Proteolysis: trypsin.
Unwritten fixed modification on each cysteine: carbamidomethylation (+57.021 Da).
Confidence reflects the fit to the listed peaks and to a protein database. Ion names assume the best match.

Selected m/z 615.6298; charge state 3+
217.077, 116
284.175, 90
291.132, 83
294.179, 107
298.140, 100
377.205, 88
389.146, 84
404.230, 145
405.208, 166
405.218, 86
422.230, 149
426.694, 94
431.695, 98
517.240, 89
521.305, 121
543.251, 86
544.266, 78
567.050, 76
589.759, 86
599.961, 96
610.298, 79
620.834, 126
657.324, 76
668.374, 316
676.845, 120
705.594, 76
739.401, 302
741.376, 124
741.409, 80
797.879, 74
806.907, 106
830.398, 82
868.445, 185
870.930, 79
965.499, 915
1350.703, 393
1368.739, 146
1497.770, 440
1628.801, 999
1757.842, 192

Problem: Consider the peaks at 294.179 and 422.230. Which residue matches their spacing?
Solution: Peak-to-peak difference 128.051; matches glutamine (Q), residue mass 128.059.

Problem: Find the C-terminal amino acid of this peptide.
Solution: Lysine, symbol K.

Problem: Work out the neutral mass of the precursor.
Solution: Mass (neutral) 1843.868 Da, computed as (m/z − 1.00728) × 3.

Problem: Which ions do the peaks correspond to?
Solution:
294.179	y2 +FK
422.230	y3 +Q
521.305	y4 +V
668.374	y5 +F
739.401	y6 +A
868.445	y7 +E
965.499	y8 +P
620.834	y10 2+ +KF
1497.770	y12 +EQ
1628.801	y13 +M
1757.842	y14 +E
217.077	b2 +SE
405.208	y3-NH3
1350.703	y11-H2O
389.146	internal MEQ
517.240	internal MEQK

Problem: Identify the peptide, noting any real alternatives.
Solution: SEMEQKFPEAFVQFK
Reliability: 99%

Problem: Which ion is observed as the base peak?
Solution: At m/z 1628.801 the ion is y13, which denotes the last 13 residues (MEQKFPEAFVQFK), charge 1+.